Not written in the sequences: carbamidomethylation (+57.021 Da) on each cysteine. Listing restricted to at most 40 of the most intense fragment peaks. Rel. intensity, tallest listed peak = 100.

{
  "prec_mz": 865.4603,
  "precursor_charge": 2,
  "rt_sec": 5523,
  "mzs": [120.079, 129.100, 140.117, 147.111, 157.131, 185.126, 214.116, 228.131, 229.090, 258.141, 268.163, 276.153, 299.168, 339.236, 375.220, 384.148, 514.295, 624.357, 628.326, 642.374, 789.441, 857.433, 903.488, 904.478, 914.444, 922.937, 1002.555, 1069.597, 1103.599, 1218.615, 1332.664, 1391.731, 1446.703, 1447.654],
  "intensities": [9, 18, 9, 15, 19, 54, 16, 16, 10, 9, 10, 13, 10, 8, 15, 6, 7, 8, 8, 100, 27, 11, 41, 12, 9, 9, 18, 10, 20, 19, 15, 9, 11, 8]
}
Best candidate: LAVNNDTVNFPGLVEK
Est. probability: 99%
PTMs: none
Theoretical neutral mass: 1728.9046 Da
Error: +0.8 ppm
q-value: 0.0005
Peak annotations:
120.079  immonium F
129.100  y1-H2O
147.111  y1
157.131  a2
185.126  b2
214.116  internal VN
229.090  internal NN
258.141  y2-H2O
268.163  internal PGL
276.153  y2
375.220  y3
624.357  y6-H2O
642.374  y6
789.441  y7
903.488  y8
1002.555  y9
1103.599  y10
1218.615  y11
1332.664  y12
1446.703  y13

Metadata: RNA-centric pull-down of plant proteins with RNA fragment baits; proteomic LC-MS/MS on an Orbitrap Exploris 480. Recorded for this sample: organism: Nicotiana benthamiana. The protein sample was treated with trypsin for digestion. Fragmentation by HCD; spectra measured on Orbitrap Exploris 480.